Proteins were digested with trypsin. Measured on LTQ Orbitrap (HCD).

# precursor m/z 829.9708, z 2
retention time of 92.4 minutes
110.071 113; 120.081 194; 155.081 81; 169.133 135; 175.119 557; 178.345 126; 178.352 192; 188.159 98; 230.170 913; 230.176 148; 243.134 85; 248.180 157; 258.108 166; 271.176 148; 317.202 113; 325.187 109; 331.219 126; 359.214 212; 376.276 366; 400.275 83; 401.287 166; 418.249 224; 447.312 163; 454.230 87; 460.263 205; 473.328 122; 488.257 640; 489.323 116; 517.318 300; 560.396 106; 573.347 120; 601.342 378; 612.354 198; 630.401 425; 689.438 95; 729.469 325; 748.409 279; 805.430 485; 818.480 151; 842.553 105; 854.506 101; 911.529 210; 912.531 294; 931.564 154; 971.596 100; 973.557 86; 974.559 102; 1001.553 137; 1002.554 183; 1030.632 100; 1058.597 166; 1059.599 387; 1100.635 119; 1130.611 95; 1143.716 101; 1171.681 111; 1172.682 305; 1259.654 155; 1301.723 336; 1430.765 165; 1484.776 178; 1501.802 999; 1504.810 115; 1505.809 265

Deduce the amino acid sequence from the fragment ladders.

The precursor appears at m/z 829.9708 with charge 2+; its neutral mass is 1657.927 Da.

For the y series, read from the C-terminus and start from water plus a proton (19.018):
y1 175.119: +156.101 = R
y3 401.287: +226.168 = possibly L/I + L/I
y? 854.506: +453.219 = unidentified residues
y? 911.529: +57.023 = G
y? 1058.597: +147.068 = F
y? 1171.681: +113.084 = L/I
Step from the last y ion to MH+: 487.25 = possibly E + E, after taking off the terminal +229.16

The b ladder begins at 1.007 (a proton) and is read from the N-terminus:
b1 359.214: +358.207 = E with the terminal +229.16
b2 488.257: +129.043 = E
b3 601.342: +113.085 = L/I
b4 748.409: +147.067 = F
b5 805.430: +57.021 = G
b7 1001.553: +196.123 = a gap that fits P + V (order open)

Between the cleavages of b 1001.553 and y 401.287, by the precursor mass: 257.10 = a gap that fits A + W, or C(+57.02) + P, or E + Q (order open)

These steps get as far as [+229.1629]-EELFG[196.123 Da][257.10 Da][226.168 Da]R, leaving the gaps open. Any L could be I.

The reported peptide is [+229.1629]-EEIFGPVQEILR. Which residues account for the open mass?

PV accounts for the 196.123 gap (calc. 196.121).
QE accounts for the 257.10 gap (calc. 257.101).
IL accounts for the 226.168 gap (calc. 226.168).
The peptide's calculated mass is 1657.924 Da.

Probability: 99%
Ions assigned: y_1 175.119, y_3 401.287, y_7 854.506, y_8 911.529, y_9 1058.597, y_10 1171.681, b_1 359.214, b_2 488.257, b_3 601.342, b_4 748.409, b_5 805.430, b_7 1001.553, y_2-NH3 271.176, a_1 331.219, a_2 460.263, a_3 573.347, a_7 973.557, int PVQ 325.187, int PVQE 454.230, imm F 120.081, intact tag 230.170, a_7 iso1 974.559